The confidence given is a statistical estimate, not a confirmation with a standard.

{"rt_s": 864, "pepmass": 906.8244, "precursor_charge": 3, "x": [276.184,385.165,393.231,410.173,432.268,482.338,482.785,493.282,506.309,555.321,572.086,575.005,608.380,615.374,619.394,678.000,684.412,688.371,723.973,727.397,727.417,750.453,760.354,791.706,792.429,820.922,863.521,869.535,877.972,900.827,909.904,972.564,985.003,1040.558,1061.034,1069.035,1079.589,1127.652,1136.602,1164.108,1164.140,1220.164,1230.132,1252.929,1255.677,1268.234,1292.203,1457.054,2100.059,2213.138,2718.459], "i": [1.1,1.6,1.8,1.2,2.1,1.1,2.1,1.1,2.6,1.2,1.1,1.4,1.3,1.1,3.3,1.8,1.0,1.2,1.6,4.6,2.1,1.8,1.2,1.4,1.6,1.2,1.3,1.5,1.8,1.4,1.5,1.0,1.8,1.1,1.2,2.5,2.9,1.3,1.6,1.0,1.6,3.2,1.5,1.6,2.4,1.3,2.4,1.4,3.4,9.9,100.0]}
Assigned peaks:
m/z 869.535: y7
m/z 1255.677: y11
m/z 727.397: y13^2 +PT
m/z 985.003: y18^2
m/z 2100.059: y19 +M
m/z 2213.138: y20 +I
m/z 1220.164: y22^2 +IL
m/z 393.231: b4
m/z 506.309: b5 +L
m/z 619.394: b6 +I
m/z 863.521: b8 +ML
m/z 432.268: b8^2
m/z 482.785: b9^2 +T
m/z 1079.589: b10 +D
m/z 1136.602: b11 +G
m/z 1061.034: b20^2
m/z 1230.132: b23^2 +PQI
m/z 555.321: y10-17^2
m/z 900.827: parent-18^3
m/z 2718.459: parent
Top candidate: HAAILIMLTDGEPTEGVTDRPQILK - high
Modifications: none; Molecular formula: C119H200N32O38S; Theoretical neutral mass: 2717.4422 Da; Mass error: +3.4 ppm; Intensity explained: 77%; Backbone bonds with an ion: 14 of 24; Measured neutral mass: 2717.451 Da

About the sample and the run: Proteolysis: trypsin.